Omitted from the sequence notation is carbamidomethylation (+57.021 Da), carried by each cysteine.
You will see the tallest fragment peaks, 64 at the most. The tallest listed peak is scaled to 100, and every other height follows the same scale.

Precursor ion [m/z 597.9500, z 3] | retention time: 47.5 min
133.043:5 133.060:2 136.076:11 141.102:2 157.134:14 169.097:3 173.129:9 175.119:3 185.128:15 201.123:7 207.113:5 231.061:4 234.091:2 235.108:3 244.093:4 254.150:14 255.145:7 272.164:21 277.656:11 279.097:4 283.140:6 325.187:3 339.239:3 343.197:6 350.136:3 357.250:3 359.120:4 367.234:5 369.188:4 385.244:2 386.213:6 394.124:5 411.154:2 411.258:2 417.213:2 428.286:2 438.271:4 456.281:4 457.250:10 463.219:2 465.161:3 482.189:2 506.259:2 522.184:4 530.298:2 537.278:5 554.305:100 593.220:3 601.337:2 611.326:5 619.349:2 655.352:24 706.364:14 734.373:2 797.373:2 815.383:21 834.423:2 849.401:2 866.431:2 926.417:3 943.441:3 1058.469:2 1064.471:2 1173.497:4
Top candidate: LASLAYDDQCTPANPR
Est. probability: 99%
Chemical formula: C75H118N22O27S; Theoretical neutral mass: 1790.8257 Da; Precursor mass error: +1.4 ppm; Share of listed intensity explained: 89%; Bonds covered: 13 of 15; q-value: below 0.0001; Organism: Streptococcus mutans; Observed mass: 1790.828 Da; Residues the ladder does not order: L1-A2, N14-P15
Ions assigned:
133.043 5 immonium C(cam)
133.060 2 ?
136.076 11 immonium Y
141.102 2 internal PA-CO
157.134 14 a2
169.097 3 internal PA
173.129 9 internal SL-CO
175.119 3 y1
185.128 15 b2
201.123 7 internal SL
207.113 5 internal AY-CO
231.061 4 internal DD
234.091 2 ?
235.108 3 internal AY
244.093 4 internal DQ
254.150 14 b3-H2O
255.145 7 y2-NH3
272.164 21 b3
277.656 11 y5^2
279.097 4 internal YD
283.140 6 internal PAN
325.187 3 ?
339.239 3 ?
343.197 6 internal ASLA
350.136 3 internal AYD
357.250 3 a4
359.120 4 internal DDQ
367.234 5 b4-H2O
369.188 4 y3-NH3
385.244 2 b4
386.213 6 y3
394.124 5 internal YDD
411.154 2 ?
411.258 2 ?
417.213 2 ?
428.286 2 a5
438.271 4 b5-H2O
456.281 4 b5
457.250 10 y4
463.219 2 y8-H2O^2
465.161 3 internal AYDD
482.189 2 ?
506.259 2 ?
522.184 4 internal YDDQ
530.298 2 ?
537.278 5 y5-NH3
554.305 100 y5
593.220 3 ?
601.337 2 b6-H2O
611.326 5 ?
619.349 2 b6
655.352 24 y6
706.364 14 ?
734.373 2 b7
797.373 2 y7-H2O
815.383 21 y7
834.423 2 ?
849.401 2 b8
866.431 2 ?
926.417 3 y8-NH3
943.441 3 y8
1058.469 2 y9
1064.471 2 ?
1173.497 4 y10

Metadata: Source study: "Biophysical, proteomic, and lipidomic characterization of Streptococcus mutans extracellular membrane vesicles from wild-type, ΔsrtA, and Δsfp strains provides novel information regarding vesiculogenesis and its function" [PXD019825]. Biological source: Streptococcus mutans serotype C. Experimental condition: material: cytoplasmic membrane; medium: Terleckyj defined medium; genotype: sfp deletion. Proteins were cut into peptides with trypsin. Spectra were acquired on Q Exactive HF.